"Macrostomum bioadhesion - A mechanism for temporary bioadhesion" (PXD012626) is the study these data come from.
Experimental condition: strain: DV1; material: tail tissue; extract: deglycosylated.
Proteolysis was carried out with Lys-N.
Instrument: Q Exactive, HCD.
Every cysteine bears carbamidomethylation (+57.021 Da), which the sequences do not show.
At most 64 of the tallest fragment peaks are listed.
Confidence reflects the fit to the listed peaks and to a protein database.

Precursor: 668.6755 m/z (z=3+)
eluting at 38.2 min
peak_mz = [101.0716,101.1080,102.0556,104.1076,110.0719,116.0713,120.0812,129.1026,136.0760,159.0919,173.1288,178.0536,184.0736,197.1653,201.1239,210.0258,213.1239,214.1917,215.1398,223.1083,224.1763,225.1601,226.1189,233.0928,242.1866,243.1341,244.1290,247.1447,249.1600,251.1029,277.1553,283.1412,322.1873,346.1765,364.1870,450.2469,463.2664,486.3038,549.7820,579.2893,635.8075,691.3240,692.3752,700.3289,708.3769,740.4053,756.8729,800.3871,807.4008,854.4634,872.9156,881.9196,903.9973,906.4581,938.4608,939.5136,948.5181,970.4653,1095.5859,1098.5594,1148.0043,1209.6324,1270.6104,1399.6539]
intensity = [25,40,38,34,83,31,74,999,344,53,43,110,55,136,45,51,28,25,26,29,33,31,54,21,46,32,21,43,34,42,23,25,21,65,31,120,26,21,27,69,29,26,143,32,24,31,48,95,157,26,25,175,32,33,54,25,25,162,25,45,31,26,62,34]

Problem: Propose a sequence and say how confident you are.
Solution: {"KIYSLEGDKYDLEQRF": "99%"}

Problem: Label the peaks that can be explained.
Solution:
* 101.07 = imm Q
* 101.11 = a1
* 102.06 = imm E
* 120.08 = imm F
* 136.08 = imm Y
* 173.13 = int SL-CO
* 201.12 = int SL
* 214.19 = a2
* 215.14 = int LE-CO
* 223.11 = int YS-CO
* 224.18 = b2-H2O
* 225.16 = b2-NH3
* 233.09 = int YS-H2O
* 242.19 = b2
* 243.13 = int LE
* 244.13 = int DK
* 249.16 = int IY-CO
* 251.10 = int YS
* 277.16 = int IY
* 322.19 = y2
* 346.18 = int IYS-H2O
* 364.19 = int IYS
* 450.25 = y3
* 549.78 = y8(2+)
* 579.29 = y4
* 635.81 = y10(2+)
* 691.32 = y11-H2O(2+)
* 692.38 = y5
* 700.33 = y11(2+)
* 756.87 = y12(2+)
* 800.39 = y13(2+)
* 807.40 = y6
* 872.92 = y14-H2O(2+)
* 881.92 = y14(2+)
* 906.46 = b8
* 938.46 = y15(2+)
* 970.47 = y7
* 1098.56 = y8
* 1270.61 = y10
* 1399.65 = y11

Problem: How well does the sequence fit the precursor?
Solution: The calculated m/z equals 668.6739; accordingly, the error equals +2.3 ppm.

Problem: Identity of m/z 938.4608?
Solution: m/z 938.4608: y15(2+), the last 15 residues (IYSLEGDKYDLEQRF), charge 2+.